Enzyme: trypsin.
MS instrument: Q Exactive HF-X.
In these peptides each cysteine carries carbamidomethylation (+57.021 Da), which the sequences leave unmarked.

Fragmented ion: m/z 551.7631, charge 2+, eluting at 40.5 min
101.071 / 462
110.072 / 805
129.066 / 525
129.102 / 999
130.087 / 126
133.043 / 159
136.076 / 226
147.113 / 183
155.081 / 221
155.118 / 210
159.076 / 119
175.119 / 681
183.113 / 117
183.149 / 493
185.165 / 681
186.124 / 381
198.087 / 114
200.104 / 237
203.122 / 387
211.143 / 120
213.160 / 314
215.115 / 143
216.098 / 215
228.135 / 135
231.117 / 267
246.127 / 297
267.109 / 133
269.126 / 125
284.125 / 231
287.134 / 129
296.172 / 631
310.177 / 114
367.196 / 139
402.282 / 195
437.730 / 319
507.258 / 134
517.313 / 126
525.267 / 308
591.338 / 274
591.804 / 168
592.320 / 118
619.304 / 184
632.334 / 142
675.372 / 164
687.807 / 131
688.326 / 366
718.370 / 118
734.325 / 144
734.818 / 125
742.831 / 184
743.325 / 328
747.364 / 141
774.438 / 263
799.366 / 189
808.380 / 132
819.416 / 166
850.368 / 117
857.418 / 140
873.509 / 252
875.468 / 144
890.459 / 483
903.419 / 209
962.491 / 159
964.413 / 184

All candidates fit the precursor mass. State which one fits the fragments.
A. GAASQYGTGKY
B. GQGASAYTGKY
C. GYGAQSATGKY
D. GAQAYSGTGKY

Pick A, GAASQYGTGKY.

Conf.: firm, 99%
Peak identities: 101.071 = a2; 129.066 = b2; 136.076 = imm. Y; 200.104 = b3; 269.126 = b4-18; 287.134 = b4; 310.177 = y2; 367.196 = y3; 507.258 = y5-18; 525.267 = y5; 688.326 = y6; 799.366 = y7-17; 903.419 = y8